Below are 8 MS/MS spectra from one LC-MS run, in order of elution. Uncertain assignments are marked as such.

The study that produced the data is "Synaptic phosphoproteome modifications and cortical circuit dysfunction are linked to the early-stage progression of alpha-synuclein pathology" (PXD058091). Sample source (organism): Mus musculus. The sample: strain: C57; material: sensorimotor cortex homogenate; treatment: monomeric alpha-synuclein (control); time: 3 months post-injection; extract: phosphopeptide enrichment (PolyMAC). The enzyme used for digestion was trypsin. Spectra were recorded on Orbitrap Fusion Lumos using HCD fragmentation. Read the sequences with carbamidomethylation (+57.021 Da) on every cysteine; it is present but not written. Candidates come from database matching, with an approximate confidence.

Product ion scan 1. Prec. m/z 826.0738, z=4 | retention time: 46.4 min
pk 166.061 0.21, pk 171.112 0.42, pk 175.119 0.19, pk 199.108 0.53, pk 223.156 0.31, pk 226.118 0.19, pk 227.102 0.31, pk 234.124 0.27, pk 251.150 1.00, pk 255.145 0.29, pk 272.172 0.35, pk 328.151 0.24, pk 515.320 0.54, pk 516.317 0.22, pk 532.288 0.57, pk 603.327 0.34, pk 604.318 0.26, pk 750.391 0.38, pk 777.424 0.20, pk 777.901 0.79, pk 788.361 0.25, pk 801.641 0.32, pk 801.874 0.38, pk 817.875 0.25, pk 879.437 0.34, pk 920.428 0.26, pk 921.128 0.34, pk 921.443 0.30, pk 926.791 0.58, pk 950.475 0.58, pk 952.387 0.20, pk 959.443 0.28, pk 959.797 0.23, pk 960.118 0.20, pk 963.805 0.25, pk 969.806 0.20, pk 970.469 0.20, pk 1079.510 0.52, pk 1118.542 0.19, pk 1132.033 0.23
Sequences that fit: {"LHHYDERS[Phospho]DGES[Phospho]DS[Phospho]PEKEAEFAPYPR": "45%", "LHHY[Phospho]DERSDGES[Phospho]DS[Phospho]PEKEAEFAPYPR": "20%", "LHHY[Phospho]DERS[Phospho]DGESDS[Phospho]PEKEAEFAPYPR": "15%", "LHHY[Phospho]DERS[Phospho]DGES[Phospho]DSPEKEAEFAPYPR": "5%", "other": "15%"}
Protein match: Amyloid-beta A4 precursor protein-binding family A member 1 (Apba1, B2RUJ5); Organism: Mus musculus
Labelled peaks (first sequence): 175.119 y1 +R; 272.172 y2 +P; 532.288 y4 +PY; 603.327 y5 +A; 750.391 y6 +F; 879.437 y7 +E; 950.475 y8 +A; 1079.510 y9 +E; 251.150 b2 +LH; 255.145 y2-NH3; 223.156 a2

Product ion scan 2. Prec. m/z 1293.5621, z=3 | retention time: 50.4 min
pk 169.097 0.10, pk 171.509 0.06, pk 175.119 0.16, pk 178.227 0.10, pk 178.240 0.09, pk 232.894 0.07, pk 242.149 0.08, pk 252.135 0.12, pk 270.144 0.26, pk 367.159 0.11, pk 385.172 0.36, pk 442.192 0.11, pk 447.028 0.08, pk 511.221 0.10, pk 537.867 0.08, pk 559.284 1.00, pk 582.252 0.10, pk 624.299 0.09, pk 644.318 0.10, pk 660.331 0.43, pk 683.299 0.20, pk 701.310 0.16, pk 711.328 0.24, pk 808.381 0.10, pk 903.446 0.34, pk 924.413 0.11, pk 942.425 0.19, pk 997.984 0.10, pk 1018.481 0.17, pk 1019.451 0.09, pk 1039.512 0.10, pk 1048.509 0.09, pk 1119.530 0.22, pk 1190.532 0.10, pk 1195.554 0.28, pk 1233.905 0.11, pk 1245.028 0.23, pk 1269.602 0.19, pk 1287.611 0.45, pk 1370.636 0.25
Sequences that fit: {"SATPATDGSAT[Phospho]PATDGSVTPATDGSIT[Phospho]PATDGSVTPATDR picked at isotope +1": "35%", "SATPATDGSATPATDGSVT[Phospho]PATDGSIT[Phospho]PATDGSVTPATDR picked at isotope +1": "10%", "SAT[Phospho]PATDGSATPATDGSVTPATDGSIT[Phospho]PATDGSVTPATDR picked at isotope +1": "10%", "SATPATDGS[Phospho]ATPATDGSVTPATDGSIT[Phospho]PATDGSVTPATDR picked at isotope +1": "5%", "other": "40%"}
Labelled peaks (first sequence): 175.119 y1 +R; 559.284 y5; 660.331 y6 +T; 903.446 y9 +GSV; 1018.481 y10 +D; 1119.530 y11 +T; 1287.611 y13 +PA; 644.318 y13++; 701.310 b8; 1269.602 y13-H2O; 1190.532 y24-NH3++; 683.299 b8-H2O; 942.425 b11-H3PO4; 169.097 internal PA; 252.135 internal ATP-H2O; 270.144 internal ATP; 385.172 internal PATD; 442.192 internal PATDG

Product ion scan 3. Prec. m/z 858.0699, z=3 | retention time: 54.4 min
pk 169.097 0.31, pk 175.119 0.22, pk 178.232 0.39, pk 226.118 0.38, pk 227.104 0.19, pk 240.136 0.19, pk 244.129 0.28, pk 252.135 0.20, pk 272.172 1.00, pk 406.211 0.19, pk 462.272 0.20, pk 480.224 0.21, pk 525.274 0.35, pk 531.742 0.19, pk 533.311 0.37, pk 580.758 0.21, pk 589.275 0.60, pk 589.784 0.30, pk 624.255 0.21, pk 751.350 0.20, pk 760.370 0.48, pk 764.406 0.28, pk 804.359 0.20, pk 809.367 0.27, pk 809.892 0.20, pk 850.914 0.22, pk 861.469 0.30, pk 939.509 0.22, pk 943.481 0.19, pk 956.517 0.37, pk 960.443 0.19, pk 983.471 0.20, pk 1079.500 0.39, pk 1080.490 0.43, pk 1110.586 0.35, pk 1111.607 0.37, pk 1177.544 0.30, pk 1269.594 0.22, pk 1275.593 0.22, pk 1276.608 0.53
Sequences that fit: no peptide assigned

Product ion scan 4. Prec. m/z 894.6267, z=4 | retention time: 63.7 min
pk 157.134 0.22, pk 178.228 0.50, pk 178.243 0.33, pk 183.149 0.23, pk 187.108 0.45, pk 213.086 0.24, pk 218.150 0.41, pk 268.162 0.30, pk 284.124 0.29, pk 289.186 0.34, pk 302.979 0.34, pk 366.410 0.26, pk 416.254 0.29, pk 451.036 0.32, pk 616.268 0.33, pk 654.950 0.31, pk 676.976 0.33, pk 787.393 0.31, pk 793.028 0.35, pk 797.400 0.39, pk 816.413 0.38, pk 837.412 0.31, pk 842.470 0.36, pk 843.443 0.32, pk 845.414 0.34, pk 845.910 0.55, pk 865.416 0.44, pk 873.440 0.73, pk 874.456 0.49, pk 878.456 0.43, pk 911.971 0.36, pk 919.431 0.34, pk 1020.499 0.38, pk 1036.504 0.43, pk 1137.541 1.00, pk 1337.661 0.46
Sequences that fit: {"YS[Phospho]GHDDLIRSDVS[Phospho]DIS[Phospho]THTVTYGNIEGNAAK": "10%", "YS[Phospho]GHDDLIRS[Phospho]DVSDIS[Phospho]THTVTYGNIEGNAAK": "10%", "YS[Phospho]GHDDLIRS[Phospho]DVS[Phospho]DISTHTVTYGNIEGNAAK": "10%", "YSGHDDLIRS[Phospho]DVS[Phospho]DIS[Phospho]THTVTYGNIEGNAAK": "10%", "other": "60%"}
Labelled peaks (first sequence): 218.150 y2 +AK; 289.186 y3 +A; 816.413 y8; 873.440 y9 +G; 1036.504 y10 +Y; 1137.541 y11 +T; 1337.661 y13 +TV; 919.431 y17-H2O++

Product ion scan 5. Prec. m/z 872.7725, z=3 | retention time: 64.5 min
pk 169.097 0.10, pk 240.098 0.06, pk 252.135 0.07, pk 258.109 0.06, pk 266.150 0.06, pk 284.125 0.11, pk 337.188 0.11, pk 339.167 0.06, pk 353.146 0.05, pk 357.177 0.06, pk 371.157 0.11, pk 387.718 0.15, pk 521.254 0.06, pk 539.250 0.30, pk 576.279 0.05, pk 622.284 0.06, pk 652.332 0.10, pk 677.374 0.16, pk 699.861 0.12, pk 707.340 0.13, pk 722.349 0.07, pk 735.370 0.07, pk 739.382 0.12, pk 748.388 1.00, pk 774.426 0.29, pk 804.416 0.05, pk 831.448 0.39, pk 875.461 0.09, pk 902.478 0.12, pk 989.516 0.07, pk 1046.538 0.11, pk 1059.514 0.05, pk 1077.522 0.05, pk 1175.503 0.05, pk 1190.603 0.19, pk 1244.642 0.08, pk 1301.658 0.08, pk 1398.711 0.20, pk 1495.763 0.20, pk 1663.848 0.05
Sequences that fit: {"AQPQSLAQLLS[Phospho]PSPQSQLGICGVR picked at isotope +1": "40%", "AQPQS[Phospho]LAQLLSPSPQSQLGICGVR picked at isotope +1": "20%", "other": "40%"}
Labelled peaks (first sequence): 774.426 y7; 387.718 y7++; 902.478 y8 +Q; 989.516 y9 +S; 1301.658 y12 +SPQ; 1398.711 y13 +P; 699.861 y13++

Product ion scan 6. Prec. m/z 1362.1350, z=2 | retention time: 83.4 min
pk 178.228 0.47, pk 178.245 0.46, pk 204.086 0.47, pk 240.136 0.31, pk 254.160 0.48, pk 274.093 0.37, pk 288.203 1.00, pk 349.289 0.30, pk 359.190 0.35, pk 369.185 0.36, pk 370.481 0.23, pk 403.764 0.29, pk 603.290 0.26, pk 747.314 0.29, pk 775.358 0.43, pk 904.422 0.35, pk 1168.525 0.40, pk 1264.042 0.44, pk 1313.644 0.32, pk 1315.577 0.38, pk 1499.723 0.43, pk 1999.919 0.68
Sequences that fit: {"VVTEKS[Phospho]PTDWALFTYEGNSNDIR picked at isotope +1": "70%", "VVTEKSPT[Phospho]DWALFTYEGNSNDIR picked at isotope +1": "10%", "VVT[Phospho]EKSPTDWALFTYEGNSNDIR picked at isotope +1": "5%"}
Protein match: Drebrin-like protein (Dbnl, Q62418); Organism: Mus musculus
Labelled peaks (first sequence): 288.203 y2 +IR; 775.358 y7; 904.422 y8 +E; 1168.525 y10 +TY; 1315.577 y11 +F; 1499.723 y13 +AL; 359.190 internal TEK

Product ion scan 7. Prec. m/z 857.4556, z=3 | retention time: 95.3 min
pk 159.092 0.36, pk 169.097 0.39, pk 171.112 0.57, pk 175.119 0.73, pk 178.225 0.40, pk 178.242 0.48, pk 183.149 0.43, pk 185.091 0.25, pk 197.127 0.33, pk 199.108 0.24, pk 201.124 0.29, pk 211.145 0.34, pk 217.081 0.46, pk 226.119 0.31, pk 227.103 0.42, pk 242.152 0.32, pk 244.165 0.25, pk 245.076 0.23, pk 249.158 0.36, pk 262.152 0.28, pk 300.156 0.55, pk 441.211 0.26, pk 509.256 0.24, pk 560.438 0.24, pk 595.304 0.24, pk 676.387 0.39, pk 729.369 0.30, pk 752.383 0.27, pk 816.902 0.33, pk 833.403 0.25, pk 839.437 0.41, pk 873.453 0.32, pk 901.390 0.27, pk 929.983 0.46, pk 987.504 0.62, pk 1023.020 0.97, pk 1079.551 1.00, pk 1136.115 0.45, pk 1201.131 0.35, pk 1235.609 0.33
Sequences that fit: {"AVEILADIIQ[Deamidated]NSTLGEAEIERER": "70%", "AVEILADIIQN[Deamidated]STLGEAEIERER": "20%"}
Protein match: Mitochondrial-processing peptidase subunit beta (Pmpcb, Q9CXT8); Organism: Mus musculus
Labelled peaks (first sequence): 175.119 y1 +R; 752.383 y13++; 816.902 y14++ +Q[Deamidated]; 873.453 y15++ +I; 929.983 y16++ +I; 987.504 y17++ +D; 1023.020 y18++ +A; 1079.551 y19++ +L; 1136.115 y20++ +I; 171.112 b2 +AV; 300.156 b3 +E

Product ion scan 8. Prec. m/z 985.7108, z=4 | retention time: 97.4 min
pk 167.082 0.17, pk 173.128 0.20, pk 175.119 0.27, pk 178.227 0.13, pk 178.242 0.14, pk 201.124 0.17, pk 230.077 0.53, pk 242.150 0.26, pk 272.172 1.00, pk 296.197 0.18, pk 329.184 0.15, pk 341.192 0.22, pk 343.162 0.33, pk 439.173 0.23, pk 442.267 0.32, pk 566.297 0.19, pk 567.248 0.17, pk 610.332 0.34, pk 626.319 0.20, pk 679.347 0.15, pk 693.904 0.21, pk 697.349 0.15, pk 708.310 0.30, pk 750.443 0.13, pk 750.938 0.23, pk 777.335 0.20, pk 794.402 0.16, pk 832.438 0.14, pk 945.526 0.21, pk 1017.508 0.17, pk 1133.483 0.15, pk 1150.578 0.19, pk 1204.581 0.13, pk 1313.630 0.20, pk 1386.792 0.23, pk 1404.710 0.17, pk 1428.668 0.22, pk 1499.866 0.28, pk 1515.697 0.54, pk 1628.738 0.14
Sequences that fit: {"LSLQLPILHHAYLPSIGGVDASCVS[Phospho]PCVS[Phospho]PTAS[Phospho]PR": "65%", "LSLQLPILHHAYLPSIGGVDAS[Phospho]CVSPCVS[Phospho]PTAS[Phospho]PR": "10%", "LSLQLPILHHAYLPS[Phospho]IGGVDASCVSPCVS[Phospho]PTAS[Phospho]PR": "10%", "other": "15%"}
Protein match: Gamma-aminobutyric acid type B receptor subunit 2 (Gabbr2, Q80T41); Organism: Mus musculus
Labelled peaks (first sequence): 175.119 y1 +R; 272.172 y2 +P; 439.173 y3 +S[Phospho]; 708.310 y6 +PTA; 201.124 b2 +LS; 442.267 b4 +LQ; 1386.792 b12; 693.904 b12++; 1499.866 b13 +L; 750.443 b13++; 341.192 y3-H3PO4; 610.332 y6-H3PO4; 777.335 y7-H3PO4; 1133.483 y10-H3PO4; 567.248 y10-H3PO4++; 296.197 b3-H2O; 173.128 a2; 242.150 internal LQ; 329.184 internal SLQ; 343.162 internal GVDA; 750.938 b13++ 13C